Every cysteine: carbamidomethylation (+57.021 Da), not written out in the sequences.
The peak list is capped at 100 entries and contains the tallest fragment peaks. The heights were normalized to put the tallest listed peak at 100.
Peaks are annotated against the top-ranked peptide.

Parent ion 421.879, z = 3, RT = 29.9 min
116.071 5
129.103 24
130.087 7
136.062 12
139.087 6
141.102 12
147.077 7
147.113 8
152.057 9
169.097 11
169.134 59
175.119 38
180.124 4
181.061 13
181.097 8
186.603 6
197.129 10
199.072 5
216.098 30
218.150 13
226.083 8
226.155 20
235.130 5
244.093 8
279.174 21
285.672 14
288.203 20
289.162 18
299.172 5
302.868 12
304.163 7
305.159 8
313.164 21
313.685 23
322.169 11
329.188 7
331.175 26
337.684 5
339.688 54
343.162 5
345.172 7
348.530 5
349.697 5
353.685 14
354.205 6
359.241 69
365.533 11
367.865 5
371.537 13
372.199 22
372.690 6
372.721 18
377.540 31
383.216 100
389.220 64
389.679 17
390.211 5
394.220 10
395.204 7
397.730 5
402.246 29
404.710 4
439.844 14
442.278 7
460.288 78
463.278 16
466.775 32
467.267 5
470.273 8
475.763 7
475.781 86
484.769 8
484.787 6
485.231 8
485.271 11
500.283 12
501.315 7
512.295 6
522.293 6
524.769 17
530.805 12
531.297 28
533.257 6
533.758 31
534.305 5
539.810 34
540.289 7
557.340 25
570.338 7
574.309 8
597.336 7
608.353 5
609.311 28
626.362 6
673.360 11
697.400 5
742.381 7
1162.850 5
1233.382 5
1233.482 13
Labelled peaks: y1 (175.119), y3++ (180.124), b3++ (186.603), b2-NH3 (199.072), b2 (216.098), b4++ (235.130), y5++ (279.174), y2 (288.203), b6-H3PO4++ (305.159), y6-H3PO4++ (313.685), b7-H3PO4++ (353.685), y3 (359.241), b3 (372.199), p-H3PO4+++ (389.220), y7-NH3++ (389.679), y8-H3PO4++ (397.730), y4-H2O (442.278), y4 (460.288), y9-H3PO4++ (475.781), a5 (512.295), y9++ (524.769), y10-H3PO4++ (539.810), b5 (540.289), y5 (557.340), b6-H3PO4 (609.311), y6-H3PO4 (626.362), y7-H3PO4 (697.400)
Hits: {"SQRPAS[+79.9663]PTAIR": "firm, 99%"}
Elemental formula: C49H87N18O19P
Explained intensity: 40%
Bonds covered: 9 of 10
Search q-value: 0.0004
Source protein: Plakophilin-4 (PKP4, Q99569)
Peptide ends: one end was not made by the enzyme
Residues whose order the peaks leave open: S1-Q2

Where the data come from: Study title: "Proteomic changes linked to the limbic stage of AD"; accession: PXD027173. organism=Homo sapiens. Sample conditions: material: brain tissue, entorhinal cortex; clinical group: Alzheimer's disease (Braak stage III-IV); extract: Fe(III)-IMAC phosphopeptide enrichment. Protease used: trypsin. Mass spectrometer: Q Exactive HF. Fragmentation method: HCD.